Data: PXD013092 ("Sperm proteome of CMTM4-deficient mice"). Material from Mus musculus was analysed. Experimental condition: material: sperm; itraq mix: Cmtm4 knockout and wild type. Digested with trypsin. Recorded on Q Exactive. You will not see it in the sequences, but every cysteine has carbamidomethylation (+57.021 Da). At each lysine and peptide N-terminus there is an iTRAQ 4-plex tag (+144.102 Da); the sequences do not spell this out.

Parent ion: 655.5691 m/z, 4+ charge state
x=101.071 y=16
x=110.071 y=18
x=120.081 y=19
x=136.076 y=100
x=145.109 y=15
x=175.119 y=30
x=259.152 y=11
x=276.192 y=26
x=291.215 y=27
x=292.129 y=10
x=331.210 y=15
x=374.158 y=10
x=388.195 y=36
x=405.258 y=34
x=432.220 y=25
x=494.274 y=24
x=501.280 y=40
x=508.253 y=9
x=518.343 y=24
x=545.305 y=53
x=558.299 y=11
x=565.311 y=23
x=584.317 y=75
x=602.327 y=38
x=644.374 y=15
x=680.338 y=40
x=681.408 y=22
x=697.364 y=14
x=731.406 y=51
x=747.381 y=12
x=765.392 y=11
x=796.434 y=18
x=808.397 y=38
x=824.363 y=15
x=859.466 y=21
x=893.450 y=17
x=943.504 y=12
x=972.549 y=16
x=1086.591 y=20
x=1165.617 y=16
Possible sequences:
- NELTYQMEQDHNLQSVLQER (99%)
Modifications: only the fixed ones; Mass error: -1.7 ppm; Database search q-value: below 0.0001; Measured neutral mass: 2618.247 Da; Residues the ladder does not order: M7-H11, Q18-E19
Fragment ions:
x=101.071 y=16 = Imm-Q
x=110.071 y=18 = Imm-H
x=120.081 y=19 = unassigned
x=136.076 y=100 = Imm-Y
x=145.109 y=15 = intact tag
x=175.119 y=30 = y1
x=259.152 y=11 = b1
x=276.192 y=26 = unassigned
x=291.215 y=27 = unassigned
x=292.129 y=10 = internal-YQ
x=331.210 y=15 = unassigned
x=374.158 y=10 = unassigned
x=388.195 y=36 = b2
x=405.258 y=34 = unassigned
x=432.220 y=25 = y3
x=494.274 y=24 = unassigned
x=501.280 y=40 = b3
x=508.253 y=9 = unassigned
x=518.343 y=24 = unassigned
x=545.305 y=53 = y4
x=558.299 y=11 = unassigned
x=565.311 y=23 = unassigned
x=584.317 y=75 = b4-H2O
x=602.327 y=38 = b4
x=644.374 y=15 = y5
x=680.338 y=40 = unassigned
x=681.408 y=22 = unassigned
x=697.364 y=14 = unassigned
x=731.406 y=51 = y6
x=747.381 y=12 = b5-H2O
x=765.392 y=11 = b5
x=796.434 y=18 = unassigned
x=808.397 y=38 = unassigned
x=824.363 y=15 = b12++
x=859.466 y=21 = y7
x=893.450 y=17 = b6
x=943.504 y=12 = unassigned
x=972.549 y=16 = y8
x=1086.591 y=20 = y9
x=1165.617 y=16 = unassigned